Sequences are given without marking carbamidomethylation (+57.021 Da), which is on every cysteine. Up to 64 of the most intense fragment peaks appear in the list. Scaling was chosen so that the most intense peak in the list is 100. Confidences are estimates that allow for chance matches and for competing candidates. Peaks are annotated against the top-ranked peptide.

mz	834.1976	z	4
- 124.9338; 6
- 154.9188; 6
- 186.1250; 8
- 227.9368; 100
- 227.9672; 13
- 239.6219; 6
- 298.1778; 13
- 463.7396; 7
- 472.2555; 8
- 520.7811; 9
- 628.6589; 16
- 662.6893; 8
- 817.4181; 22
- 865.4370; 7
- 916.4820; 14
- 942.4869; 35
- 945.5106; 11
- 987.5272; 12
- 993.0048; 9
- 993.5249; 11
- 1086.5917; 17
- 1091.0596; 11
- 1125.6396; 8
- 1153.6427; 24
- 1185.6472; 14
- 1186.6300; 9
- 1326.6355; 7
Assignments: y8 at 817.4181; y9 at 916.4820; y10 at 987.5272; y11 at 1086.5917; y12 at 1185.6472; y18^2 at 865.4370; y20^2 at 942.4869; y20^3 at 628.6589; y21^2 at 993.0048; y23^2 at 1091.0596; b8^2 at 472.2555; b9^2 at 520.7811; b10 at 1153.6427; b8-NH3^2 at 463.7396; a10 at 1125.6396; int(PVT) at 298.1778
Rank 1: QGLYDRLPPLPVTPGMEGAGVVVAVGEGVGDRK
Estimated probability: 0.90
Monoisotopic mass: 3332.7551 Da
Explained intensity: 55%
Bonds covered: 11 of 32
Protein: Synaptic vesicle membrane protein VAT-1 homolog (Vat1, Q62465)
Location: 110-142
Order not shown by the fragments: Q1-P8, P11-V12, P14-G15, M16-V21, G26-K33

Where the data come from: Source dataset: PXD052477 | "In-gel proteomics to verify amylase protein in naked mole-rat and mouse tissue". Species listed for the study: Mus musculus and Heterocephalus glaber. The study asks how naked mole-rat hearts handle glycogen under anoxia and whether amylase protein is present in naked mole-rat and mouse organs. Heart, liver and brain homogenates from both species were separated by SDS-PAGE, and bands in the expected amylase size ranges were excised and analysed by proteomics to verify amylase. Sample conditions: extract: in-gel tryptic digest. Proteins were subjected to digestion with trypsin. Precursors were fragmented using HCD; instrument: Orbitrap Exploris 480.